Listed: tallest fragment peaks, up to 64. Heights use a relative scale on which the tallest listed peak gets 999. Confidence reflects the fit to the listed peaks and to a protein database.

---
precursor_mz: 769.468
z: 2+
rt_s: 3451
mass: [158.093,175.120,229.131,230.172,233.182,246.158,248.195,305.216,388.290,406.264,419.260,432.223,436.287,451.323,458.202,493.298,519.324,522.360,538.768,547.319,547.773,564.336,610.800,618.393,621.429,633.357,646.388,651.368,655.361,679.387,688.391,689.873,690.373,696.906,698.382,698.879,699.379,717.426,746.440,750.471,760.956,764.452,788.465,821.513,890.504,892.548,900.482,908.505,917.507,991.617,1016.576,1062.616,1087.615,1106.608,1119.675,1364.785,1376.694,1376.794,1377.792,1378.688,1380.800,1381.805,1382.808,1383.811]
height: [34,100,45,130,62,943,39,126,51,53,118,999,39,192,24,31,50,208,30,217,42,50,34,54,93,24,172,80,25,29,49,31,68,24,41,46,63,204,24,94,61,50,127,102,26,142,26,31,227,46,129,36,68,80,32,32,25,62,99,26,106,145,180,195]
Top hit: [TMTpro]-NQVAAEVAK[TMTpro] (prob. 0.99)
Modified residues: a TMTpro tag on the N-terminus and a TMTpro tag on K9; Molecular formula: C55[13C]14H118N14[15N]4O20; Explained intensity: 37%; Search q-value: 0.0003; Taxon: Mus musculus; Observed mass: 1536.921 Da
Assignments: 451.323 -> y1, 522.360 -> y2, 621.429 -> y3, 750.471 -> y4, 821.513 -> y5, 892.548 -> y6, 991.617 -> y7, 1119.675 -> y8, 419.260 -> b1, 547.319 -> b2, 646.388 -> b3, 717.426 -> b4, 788.465 -> b5, 917.507 -> b6, 1016.576 -> b7, 1087.615 -> b8, 900.482 -> b6-NH3, 519.324 -> a2, 618.393 -> a3, 760.956 -> parent-NH3²⁺, 305.216 -> cleaved tag

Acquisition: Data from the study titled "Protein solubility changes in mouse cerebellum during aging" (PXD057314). Organism(s): Mus musculus. Sample conditions: run type: fraction series; material: cerebellum; fraction: 64. The sample was digested using trypsin. For these measurements the instrument was Orbitrap Exploris 480 and fragmentation was done by HCD.